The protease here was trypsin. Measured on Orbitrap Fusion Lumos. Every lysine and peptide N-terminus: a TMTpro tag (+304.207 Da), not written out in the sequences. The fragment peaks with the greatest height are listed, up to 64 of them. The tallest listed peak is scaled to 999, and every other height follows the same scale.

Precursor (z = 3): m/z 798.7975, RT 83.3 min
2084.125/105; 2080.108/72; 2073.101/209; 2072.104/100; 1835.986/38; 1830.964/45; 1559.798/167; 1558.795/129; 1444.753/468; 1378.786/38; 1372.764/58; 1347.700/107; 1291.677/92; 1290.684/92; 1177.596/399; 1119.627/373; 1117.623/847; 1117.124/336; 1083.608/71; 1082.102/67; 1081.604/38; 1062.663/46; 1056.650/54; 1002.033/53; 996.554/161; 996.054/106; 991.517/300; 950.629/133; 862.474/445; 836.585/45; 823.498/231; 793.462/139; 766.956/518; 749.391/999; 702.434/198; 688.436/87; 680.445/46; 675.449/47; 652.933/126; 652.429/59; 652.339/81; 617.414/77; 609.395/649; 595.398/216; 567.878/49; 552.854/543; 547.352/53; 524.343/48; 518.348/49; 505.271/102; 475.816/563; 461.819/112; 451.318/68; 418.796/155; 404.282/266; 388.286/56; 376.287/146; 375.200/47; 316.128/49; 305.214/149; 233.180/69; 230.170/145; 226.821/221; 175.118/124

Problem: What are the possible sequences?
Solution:
  VKNPGLWELPFGTTAR (confidence 99%)

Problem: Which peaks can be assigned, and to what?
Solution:
| m/z | ion |
|---|---|
| 175.118 | y1 |
| 305.214 | intact tag |
| 316.128 | int(WE) |
| 375.200 | y7++ |
| 376.287 | a1 |
| 404.282 | b1 |
| 418.796 | b2++ |
| 475.816 | b3++ |
| 505.271 | y5 |
| 524.343 | b4++ |
| 547.352 | int(KN) |
| 552.854 | b5++ |
| 609.395 | b6++ |
| 652.339 | y6 |
| 702.434 | b7++ |
| 749.391 | y7 |
| 766.956 | b8++ |
| 823.498 | b9++ |
| 836.585 | b2 |
| 862.474 | y8 |
| 950.629 | b3 |
| 991.517 | y9 |
| 996.054 | y15++ |
| 996.554 | y15++ isotope |
| 1177.596 | y10 |
| 1290.684 | y11 |
| 1291.677 | y11 isotope |
| 1347.700 | y12 |
| 1444.753 | y13 |
| 1558.795 | y14 |
| 1559.798 | y14 isotope |